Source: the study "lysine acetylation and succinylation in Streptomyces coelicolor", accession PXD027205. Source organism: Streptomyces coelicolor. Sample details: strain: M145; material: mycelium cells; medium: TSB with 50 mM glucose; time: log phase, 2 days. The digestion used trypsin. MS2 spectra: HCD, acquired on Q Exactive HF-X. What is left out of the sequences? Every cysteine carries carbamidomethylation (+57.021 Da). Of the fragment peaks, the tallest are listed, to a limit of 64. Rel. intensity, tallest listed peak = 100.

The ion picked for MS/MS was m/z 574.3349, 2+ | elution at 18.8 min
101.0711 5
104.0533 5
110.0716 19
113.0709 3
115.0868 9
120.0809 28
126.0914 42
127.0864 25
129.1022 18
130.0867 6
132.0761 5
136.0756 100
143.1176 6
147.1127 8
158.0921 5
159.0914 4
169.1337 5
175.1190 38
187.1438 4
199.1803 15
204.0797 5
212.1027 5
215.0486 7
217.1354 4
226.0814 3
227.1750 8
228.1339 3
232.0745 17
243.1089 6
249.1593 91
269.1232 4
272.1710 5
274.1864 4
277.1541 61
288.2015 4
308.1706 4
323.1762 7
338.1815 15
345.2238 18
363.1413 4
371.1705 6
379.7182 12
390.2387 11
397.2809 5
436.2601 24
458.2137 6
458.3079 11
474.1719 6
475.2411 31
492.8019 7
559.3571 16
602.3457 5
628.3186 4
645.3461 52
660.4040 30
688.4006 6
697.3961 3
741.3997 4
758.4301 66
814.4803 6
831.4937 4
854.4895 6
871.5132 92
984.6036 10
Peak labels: [(110.0716, "Imm-H"), (126.0914, "Imm-K(ac)-NH3"), (136.0756, "Imm-Y"), (143.1176, "Imm-K(ac)"), (158.0921, "y1-NH3"), (175.1190, "y1"), (199.1803, "internal LL-CO"), (227.1750, "internal LL"), (249.1593, "a2"), (277.1541, "b2"), (308.1706, "internal K(ac)H"), (323.1762, "y4++"), (338.1815, "y2"), (379.7182, "y5++"), (390.2387, "b3"), (397.2809, "internal LLK(ac)"), (436.2601, "y6++"), (458.2137, "y3-NH3"), (475.2411, "y3"), (492.8019, "y7++"), (628.3186, "y4-NH3"), (645.3461, "y4"), (741.3997, "y5-NH3"), (758.4301, "y5"), (854.4895, "y6-NH3"), (871.5132, "y6"), (984.6036, "y7")]
Rank 1: YLLLK(ac)HYR
Confidence: near certain, 99%
Molecular formula: C56H86N14O12 | Calculated mass: 1146.6550 Da | Matched intensity: 71% | Cleavages seen: 7 of 7 | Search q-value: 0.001 | Protein match: YCII-related domain-containing protein (SCO4453, Q9KZX3) | Species: Streptomyces coelicolor | Observed mass: 1146.655 Da | Order not shown by the fragments: none